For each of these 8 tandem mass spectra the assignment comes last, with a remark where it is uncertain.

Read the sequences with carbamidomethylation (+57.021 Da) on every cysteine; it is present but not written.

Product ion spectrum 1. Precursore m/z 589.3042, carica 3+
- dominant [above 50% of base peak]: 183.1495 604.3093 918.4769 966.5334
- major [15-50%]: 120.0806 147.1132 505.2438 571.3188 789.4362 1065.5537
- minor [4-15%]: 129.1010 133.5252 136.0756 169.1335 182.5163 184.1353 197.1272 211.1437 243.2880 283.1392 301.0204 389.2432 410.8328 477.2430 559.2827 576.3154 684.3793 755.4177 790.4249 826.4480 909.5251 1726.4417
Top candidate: KNDFVPFEDATLIEK, probability 99%
Matched intensity: 40%
Bond coverage: 7 of 14
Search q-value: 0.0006
Ion assignments: y1 at 147.1132, y3 at 389.2432, y7 at 789.4362, y8 at 918.4769, y9 at 1065.5537, b4 at 505.2438, b5 at 604.3093, y1-H2O at 129.1010, a5 at 576.3154, F immonium at 120.0806

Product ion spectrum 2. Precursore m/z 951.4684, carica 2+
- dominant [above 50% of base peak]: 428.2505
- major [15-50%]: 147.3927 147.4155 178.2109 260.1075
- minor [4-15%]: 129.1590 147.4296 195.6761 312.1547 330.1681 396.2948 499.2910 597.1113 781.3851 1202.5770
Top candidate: LDTLEQAMNTNTAAPPSK, probability 60%
Ion assignments: y4 at 428.2505, y5 at 499.2910, y12 at 1202.5770, b3 at 330.1681, b3-H2O at 312.1547

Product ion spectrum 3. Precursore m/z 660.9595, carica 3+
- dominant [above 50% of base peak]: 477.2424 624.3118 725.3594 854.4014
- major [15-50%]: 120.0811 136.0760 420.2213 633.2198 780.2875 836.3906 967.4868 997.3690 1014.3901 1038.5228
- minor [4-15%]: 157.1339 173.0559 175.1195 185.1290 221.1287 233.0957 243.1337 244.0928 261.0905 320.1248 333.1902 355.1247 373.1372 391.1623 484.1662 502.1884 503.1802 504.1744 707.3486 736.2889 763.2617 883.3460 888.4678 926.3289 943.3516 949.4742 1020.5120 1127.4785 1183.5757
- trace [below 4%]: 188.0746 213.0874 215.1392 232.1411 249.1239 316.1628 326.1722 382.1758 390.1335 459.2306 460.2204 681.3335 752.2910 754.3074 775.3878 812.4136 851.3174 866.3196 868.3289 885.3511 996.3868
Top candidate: MEENEFYAIETFGSTGR, probability 99%
Matched intensity: 91%
Bond coverage: 15 of 16
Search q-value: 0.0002
Ion assignments: y1 at 175.1195, y2 at 232.1411, y3 at 333.1902, y4 at 420.2213, y5 at 477.2424, y6 at 624.3118, y7 at 725.3594, y8 at 854.4014, y9 at 967.4868, y10 at 1038.5228, b2 at 261.0905, b3 at 390.1335, b4 at 504.1744, b5 at 633.2198, b6 at 780.2875, b7 at 943.3516, b8 at 1014.3901, b9 at 1127.4785, y3-NH3 at 316.1628, y5-H2O at 459.2306, y5-NH3 at 460.2204, y7-H2O at 707.3486, y8-H2O at 836.3906, y9-H2O at 949.4742, y10-H2O at 1020.5120, y11-H2O at 1183.5757, b6-NH3 at 763.2617, b7-NH3 at 926.3289, b8-H2O at 996.3868, b8-NH3 at 997.3690, a2 at 233.0957, a6 at 752.2910, internal-AI-CO at 157.1339, internal-AI at 185.1290, internal-IE-CO at 215.1392, internal-TF-CO at 221.1287, internal-IE at 243.1337, internal-EN at 244.0928, internal-TF at 249.1239, internal-EEN-H2O at 355.1247, internal-EEN at 373.1372, internal-FYA at 382.1758, internal-NEF at 391.1623, F immonium at 120.0811, Y immonium at 136.0760

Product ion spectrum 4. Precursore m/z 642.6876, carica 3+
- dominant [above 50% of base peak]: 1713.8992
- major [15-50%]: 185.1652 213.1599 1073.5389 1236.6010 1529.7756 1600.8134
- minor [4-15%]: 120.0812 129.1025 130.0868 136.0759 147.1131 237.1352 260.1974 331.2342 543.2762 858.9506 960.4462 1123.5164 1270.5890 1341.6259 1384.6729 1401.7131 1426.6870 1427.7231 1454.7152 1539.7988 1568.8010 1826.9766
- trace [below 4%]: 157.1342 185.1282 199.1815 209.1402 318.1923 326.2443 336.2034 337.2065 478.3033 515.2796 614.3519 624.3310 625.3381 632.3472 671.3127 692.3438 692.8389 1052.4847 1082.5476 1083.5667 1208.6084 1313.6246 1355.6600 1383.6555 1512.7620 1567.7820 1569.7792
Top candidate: VILAQYRPTNEYFAIK, probability 99%
Matched intensity: 65%
Bond coverage: 10 of 15
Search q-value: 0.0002
Ion assignments: y1 at 147.1131, y2 at 260.1974, y3 at 331.2342, y4 at 478.3033, y9 at 1082.5476, y11 at 1401.7131, y12 at 1529.7756, y13 at 1600.8134, y14 at 1713.8992, y15 at 1826.9766, b2 at 213.1599, b3 at 326.2443, y1-H2O at 129.1025, y1-NH3 at 130.0868, y12-NH3 at 1512.7620, a2 at 185.1652, internal-LA-CO at 157.1342, internal-LA at 185.1282, F immonium at 120.0812, Y immonium at 136.0759

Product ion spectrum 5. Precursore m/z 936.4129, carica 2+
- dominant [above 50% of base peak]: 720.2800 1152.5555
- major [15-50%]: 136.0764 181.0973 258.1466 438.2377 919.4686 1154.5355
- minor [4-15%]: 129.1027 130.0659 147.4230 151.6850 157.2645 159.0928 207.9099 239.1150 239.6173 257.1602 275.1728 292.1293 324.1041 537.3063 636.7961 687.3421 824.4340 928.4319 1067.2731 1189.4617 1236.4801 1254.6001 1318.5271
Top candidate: YCASHTPCAWTVYQK, probability 90%
Matched intensity: 66%
Bond coverage: 6 of 14
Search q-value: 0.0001
Ion assignments: y2 at 275.1728, y3 at 438.2377, y4 at 537.3063, y6 at 824.4340, y9 at 1152.5555, b2 at 324.1041, b6 at 720.2800, y1-H2O at 129.1027, y2-H2O at 257.1602, y2-NH3 at 258.1466, internal-HT at 239.1150, internal-YQ at 292.1293, Y immonium at 136.0764, W immonium at 159.0928

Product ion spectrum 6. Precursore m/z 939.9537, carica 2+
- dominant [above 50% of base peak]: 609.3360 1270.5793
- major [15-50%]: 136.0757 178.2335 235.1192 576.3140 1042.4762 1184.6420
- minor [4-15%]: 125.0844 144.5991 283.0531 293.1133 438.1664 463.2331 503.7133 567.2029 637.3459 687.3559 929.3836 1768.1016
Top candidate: (pyro)-QYYEQPHLLDPHLDK, probability 90%
Matched intensity: 82%
Bond coverage: 6 of 14
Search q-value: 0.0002
Ion assignments: y5 at 609.3360, y10 at 1184.6420, b3 at 438.1664, b4 at 567.2029, b7 at 929.3836, b8 at 1042.4762, b10 at 1270.5793, internal-PH at 235.1192, internal-YE at 293.1133, internal-LDPH at 463.2331, internal-PHLLD at 576.3140, Y immonium at 136.0757

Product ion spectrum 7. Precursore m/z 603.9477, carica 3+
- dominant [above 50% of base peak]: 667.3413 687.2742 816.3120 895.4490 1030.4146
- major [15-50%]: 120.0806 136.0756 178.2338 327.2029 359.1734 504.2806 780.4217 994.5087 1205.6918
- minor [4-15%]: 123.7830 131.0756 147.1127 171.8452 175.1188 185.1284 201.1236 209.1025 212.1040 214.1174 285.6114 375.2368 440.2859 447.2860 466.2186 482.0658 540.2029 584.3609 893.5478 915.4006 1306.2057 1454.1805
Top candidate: HAESDFEVDIYELSR, probability 99%
Matched intensity: 70%
Bond coverage: 10 of 14
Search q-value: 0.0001
Ion assignments: y1 at 175.1188, y3 at 375.2368, y4 at 504.2806, y5 at 667.3413, y6 at 780.4217, y7 at 895.4490, y8 at 994.5087, b2 at 209.1025, b5 at 540.2029, b6 at 687.2742, b7 at 816.3120, b8 at 915.4006, b9 at 1030.4146, internal-LS at 201.1236, F immonium at 120.0806, Y immonium at 136.0756

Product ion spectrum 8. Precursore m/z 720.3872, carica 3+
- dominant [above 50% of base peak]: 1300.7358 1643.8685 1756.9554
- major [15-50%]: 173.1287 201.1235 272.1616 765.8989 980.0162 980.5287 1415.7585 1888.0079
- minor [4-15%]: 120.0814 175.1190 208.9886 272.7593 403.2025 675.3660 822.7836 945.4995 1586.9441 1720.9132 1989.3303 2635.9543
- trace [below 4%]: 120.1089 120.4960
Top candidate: SLAMILDDIGQTEAASVIRR, probability 90%
Matched intensity: 78%
Bond coverage: 8 of 19
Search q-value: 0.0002
Ion assignments: y1 at 175.1190, y12 at 1300.7358, y13 at 1415.7585, y14^2 at 765.8989, y15 at 1643.8685, y16 at 1756.9554, y17 at 1888.0079, y18^2 at 980.0162, b2 at 201.1235, b3 at 272.1616, b4 at 403.2025, a2 at 173.1287

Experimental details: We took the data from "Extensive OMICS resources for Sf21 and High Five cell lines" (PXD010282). Species in the dataset: Spodoptera frugiperda and Trichoplusia ni. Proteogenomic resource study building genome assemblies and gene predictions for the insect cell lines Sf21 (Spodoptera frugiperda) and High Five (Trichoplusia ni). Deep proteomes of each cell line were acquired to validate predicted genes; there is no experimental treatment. The peptides come from proteins digested with trypsin. Processing: isotope clusters collapsed and converted to charge 1; other peaks left as measured.